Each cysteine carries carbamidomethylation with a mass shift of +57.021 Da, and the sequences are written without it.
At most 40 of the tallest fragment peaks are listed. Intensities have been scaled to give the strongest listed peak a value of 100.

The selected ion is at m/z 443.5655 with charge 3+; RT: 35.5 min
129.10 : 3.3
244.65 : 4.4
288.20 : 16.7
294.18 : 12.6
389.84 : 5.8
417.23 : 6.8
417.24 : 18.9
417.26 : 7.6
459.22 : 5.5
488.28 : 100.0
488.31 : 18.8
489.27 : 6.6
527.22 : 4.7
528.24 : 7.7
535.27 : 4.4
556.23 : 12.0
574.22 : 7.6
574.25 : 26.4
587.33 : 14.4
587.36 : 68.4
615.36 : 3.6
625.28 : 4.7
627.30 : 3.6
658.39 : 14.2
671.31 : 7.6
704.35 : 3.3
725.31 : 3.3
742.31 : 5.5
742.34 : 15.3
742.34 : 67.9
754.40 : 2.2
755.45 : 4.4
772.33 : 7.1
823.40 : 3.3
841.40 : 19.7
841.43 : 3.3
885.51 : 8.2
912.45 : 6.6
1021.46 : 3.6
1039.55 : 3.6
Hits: {"SKNEDPAVAEIR": "99%"}
Mass error: +1.1 ppm | Cleavages seen: 7 of 11 | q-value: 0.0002 | Order not shown by the fragments: S1-E4, I11-R12
Assignments:
129.10 : 3.3 n/a
244.65 : 4.4 n/a
288.20 : 16.7 y2
294.18 : 12.6 y5++
389.84 : 5.8 n/a
417.23 : 6.8 n/a
417.24 : 18.9 y3
417.26 : 7.6 n/a
459.22 : 5.5 b4
488.28 : 100.0 y4
488.31 : 18.8 n/a
489.27 : 6.6 n/a
527.22 : 4.7 n/a
528.24 : 7.7 n/a
535.27 : 4.4 n/a
556.23 : 12.0 b5-H2O
574.22 : 7.6 n/a
574.25 : 26.4 b5
587.33 : 14.4 n/a
587.36 : 68.4 y5
615.36 : 3.6 n/a
625.28 : 4.7 n/a
627.30 : 3.6 n/a
658.39 : 14.2 y6
671.31 : 7.6 b6
704.35 : 3.3 n/a
725.31 : 3.3 b7-NH3
742.31 : 5.5 n/a
742.34 : 15.3 b7
742.34 : 67.9 n/a
754.40 : 2.2 n/a
755.45 : 4.4 y7
772.33 : 7.1 n/a
823.40 : 3.3 b8-H2O
841.40 : 19.7 b8
841.43 : 3.3 n/a
885.51 : 8.2 n/a
912.45 : 6.6 b9
1021.46 : 3.6 n/a
1039.55 : 3.6 n/a

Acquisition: Sample origin: Fasciola hepatica. Sample details: material: extracellular vesicles from excretory-secretory products; time: adult stage, 5 h culture; extract: gravity flow dialysis isolation. enzyme=trypsin.